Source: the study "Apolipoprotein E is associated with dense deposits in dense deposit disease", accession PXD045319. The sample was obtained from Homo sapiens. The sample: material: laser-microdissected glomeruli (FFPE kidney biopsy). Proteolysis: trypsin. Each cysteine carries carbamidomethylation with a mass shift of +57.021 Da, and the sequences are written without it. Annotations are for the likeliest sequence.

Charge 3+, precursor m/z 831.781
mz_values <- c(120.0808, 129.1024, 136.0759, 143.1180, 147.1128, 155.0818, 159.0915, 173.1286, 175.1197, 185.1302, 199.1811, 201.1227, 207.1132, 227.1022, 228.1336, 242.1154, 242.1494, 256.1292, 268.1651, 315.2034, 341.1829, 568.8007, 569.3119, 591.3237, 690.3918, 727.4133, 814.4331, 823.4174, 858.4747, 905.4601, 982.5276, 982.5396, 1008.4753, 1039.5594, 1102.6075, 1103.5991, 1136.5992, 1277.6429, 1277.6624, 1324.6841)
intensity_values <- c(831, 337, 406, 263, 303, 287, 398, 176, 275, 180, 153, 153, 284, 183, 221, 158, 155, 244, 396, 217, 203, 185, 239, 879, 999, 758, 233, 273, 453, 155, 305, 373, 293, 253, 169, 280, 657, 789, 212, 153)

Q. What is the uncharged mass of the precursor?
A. 2492.321 Da, from (m/z − 1.00728) × 3.

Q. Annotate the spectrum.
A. 690.3918 (b6+), 591.3237 (b5+), 120.0808 (immonium F), 1277.6429 (y14-NH3+), 727.4133 (y7+), 1136.5992 (y12+), 858.4747 (b8+), 268.1651 (internal VPA), 982.5396 (y10+), 129.1024 (y1-H2O+), 147.1128 (y1+), 155.0818 (internal PG), 1039.5594 (y11+), 256.1292 (internal PGT), 814.4331 (y8+), 228.1336 (internal QV), 315.2034 (y3+), 341.1829 (b3+), 568.8007 (y12++), 1102.6075 (b10+), 242.1154 (b2+), 201.1227 (y2-NH3+)

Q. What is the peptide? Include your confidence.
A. (ac)-AQVLHVPAPFPGTPGPASPPAFPAK [very strong, 99%]

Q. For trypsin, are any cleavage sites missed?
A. There are none.

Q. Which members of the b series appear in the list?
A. b2, b3, b5, b6, b8 and b10.

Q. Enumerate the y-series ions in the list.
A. y1, y3, y7, y8, y10, y11 and y12.